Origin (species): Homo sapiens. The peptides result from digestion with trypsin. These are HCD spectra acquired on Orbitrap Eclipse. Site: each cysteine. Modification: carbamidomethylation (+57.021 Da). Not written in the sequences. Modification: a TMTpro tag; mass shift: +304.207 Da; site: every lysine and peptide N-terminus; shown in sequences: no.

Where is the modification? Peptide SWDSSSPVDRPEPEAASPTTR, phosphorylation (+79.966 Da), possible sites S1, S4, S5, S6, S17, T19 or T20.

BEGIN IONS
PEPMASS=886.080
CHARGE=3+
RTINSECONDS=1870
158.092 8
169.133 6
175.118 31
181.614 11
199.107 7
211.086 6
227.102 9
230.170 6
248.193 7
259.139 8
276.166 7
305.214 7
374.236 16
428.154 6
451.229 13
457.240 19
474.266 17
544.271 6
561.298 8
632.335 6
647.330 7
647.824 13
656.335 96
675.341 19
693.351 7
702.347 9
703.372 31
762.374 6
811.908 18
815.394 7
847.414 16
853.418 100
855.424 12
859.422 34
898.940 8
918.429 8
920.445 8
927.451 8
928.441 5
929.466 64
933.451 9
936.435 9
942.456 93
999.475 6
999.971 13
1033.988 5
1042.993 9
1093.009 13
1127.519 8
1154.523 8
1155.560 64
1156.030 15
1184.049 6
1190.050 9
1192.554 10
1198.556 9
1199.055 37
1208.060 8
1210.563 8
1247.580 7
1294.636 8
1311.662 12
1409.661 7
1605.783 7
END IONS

y18²⁺ at 942.456, y19²⁺ at 999.971 and y20²⁺ at 1093.009 can be matched with the modification on S1, but not with it on S4. Compatible with y18²⁺ at 942.456, y19²⁺ at 999.971 and y20²⁺ at 1093.009: S1. Not compatible: S5. Take y18²⁺ at 942.456, y19²⁺ at 999.971 and y20²⁺ at 1093.009: this evidence fits S1 and not S6. The peptide is S(+79.97)WDSSSPVDRPEPEAASPTTR; the site is S1.

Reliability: confident, 98%
Ion assignments: 175.118 y1, 276.166 y2, 474.266 y4, 561.298 y5, 632.335 y6, 703.372 y7, 929.466 y9, 1155.560 y11, 1311.662 y12, 656.335 y12²⁺, 811.908 y15²⁺, 855.424 y16²⁺, 898.940 y17²⁺, 942.456 y18²⁺, 999.971 y19²⁺, 1093.009 y20²⁺, 158.092 y1-NH3, 259.139 y2-NH3, 457.240 y4-NH3, 544.271 y5-NH3, 815.394 y8-NH3, 1294.636 y12-NH3, 647.330 y12-H2O²⁺, 647.824 y12-NH3²⁺, 1409.661 y13-NH3, 1605.783 y15-NH3, 933.451 y18-H2O²⁺, 675.341 b3-H3PO4, 762.374 b4-H3PO4, 936.435 b6-H3PO4, 1247.580 b9-H3PO4, 702.347 b10-H3PO4²⁺, 928.441 b14-H3PO4²⁺, 999.475 b16-H3PO4²⁺, 1042.993 b17-H3PO4²⁺, 853.418 precursor-H3PO4³⁺, 199.107 PT internal, 227.102 PE internal, 305.214 cleaved tag